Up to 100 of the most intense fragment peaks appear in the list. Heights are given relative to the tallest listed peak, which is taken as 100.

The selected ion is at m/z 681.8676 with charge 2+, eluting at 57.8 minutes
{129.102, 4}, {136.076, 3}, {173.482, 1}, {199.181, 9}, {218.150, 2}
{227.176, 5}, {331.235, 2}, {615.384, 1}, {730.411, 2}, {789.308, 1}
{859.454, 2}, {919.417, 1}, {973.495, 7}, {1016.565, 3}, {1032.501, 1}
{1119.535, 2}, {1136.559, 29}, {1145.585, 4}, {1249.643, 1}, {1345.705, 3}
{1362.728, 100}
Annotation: parent at 1362.728 | y10 at 1136.559 | a2 at 199.181 | y9 at 973.495 | b2 at 227.176 | b10 at 1145.585 | imm. Y at 136.076 | y2 at 218.150 | y8 at 859.454 | y7 at 730.411 | y3 at 331.235 | y10-NH3 at 1119.535 | y11 at 1249.643 | b9 at 1032.501 | b8 at 919.417 | y6 at 615.384
Possible identities:
* IIYNEDNGIIKA: secure
Modifications: none
Formula: C61H99N15O20
Calculated mass: 1361.7191 Da
Error: +1.1 ppm
Backbone bonds with an ion: 9 of 11
From protein: Large ribosomal subunit protein uL4 (RPL4, P36578)
Organism: Homo sapiens
Residues the ladder does not order: N7-G8, K11-A12

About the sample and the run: The sample material stems from Homo sapiens. Recorded for this sample: run type: fraction series; strain: SK-N-MC expressing HLA-A*02:01; material: cells; health: Ewing sarcoma; treatment: untreated; extract: HLA class I peptides (bb7.2 immunoprecipitation); fraction: 9. A protease was not used on the sample before the peptides were measured. MS instrument: Orbitrap Fusion.